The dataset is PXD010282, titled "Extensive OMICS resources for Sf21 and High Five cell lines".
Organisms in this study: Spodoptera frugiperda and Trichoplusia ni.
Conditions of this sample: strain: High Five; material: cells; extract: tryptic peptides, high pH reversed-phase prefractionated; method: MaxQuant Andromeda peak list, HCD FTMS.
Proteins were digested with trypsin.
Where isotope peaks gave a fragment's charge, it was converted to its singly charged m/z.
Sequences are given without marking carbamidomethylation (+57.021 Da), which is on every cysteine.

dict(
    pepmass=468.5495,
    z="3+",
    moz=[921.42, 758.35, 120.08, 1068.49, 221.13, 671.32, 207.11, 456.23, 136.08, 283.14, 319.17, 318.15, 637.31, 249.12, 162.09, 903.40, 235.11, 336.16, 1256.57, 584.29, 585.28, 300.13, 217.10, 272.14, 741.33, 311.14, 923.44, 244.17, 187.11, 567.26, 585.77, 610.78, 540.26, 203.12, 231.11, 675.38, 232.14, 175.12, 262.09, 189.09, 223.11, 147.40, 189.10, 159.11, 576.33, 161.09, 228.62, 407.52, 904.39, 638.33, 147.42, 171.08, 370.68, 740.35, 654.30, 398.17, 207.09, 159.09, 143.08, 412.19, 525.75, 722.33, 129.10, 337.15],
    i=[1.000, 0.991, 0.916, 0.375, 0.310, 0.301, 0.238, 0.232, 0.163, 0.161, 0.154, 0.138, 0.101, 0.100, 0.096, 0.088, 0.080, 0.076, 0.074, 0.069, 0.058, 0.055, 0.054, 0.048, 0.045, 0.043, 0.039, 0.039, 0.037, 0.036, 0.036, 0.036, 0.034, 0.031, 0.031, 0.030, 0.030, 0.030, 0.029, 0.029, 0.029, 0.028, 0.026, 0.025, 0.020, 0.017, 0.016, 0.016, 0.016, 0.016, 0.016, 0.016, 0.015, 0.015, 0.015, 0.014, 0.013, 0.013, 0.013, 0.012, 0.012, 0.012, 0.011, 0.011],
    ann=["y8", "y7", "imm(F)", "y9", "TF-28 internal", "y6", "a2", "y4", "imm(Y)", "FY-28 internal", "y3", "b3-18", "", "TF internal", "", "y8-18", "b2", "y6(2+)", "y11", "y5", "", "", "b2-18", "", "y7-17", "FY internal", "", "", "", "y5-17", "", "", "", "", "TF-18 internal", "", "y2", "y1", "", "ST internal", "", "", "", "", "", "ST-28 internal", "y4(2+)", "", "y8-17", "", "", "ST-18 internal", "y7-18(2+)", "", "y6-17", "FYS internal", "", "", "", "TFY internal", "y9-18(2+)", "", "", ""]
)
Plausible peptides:
- FSTFYSSQHSGR, probability 99%
Mods: none
Theoretical neutral mass: 1402.6266 Da
Mass error: +0.1 ppm